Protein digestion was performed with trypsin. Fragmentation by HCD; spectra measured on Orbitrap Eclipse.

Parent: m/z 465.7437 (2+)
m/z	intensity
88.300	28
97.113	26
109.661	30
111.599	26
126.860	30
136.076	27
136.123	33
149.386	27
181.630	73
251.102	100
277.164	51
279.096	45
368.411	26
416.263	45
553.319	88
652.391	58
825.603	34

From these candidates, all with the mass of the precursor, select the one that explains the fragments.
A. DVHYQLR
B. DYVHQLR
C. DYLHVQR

Candidate B.

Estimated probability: 0.95
Peak labels:
a2 251.102
y4 553.319
y5 652.391
y4 2+ 277.164
y3 416.263
b2 279.096
imm Y 136.076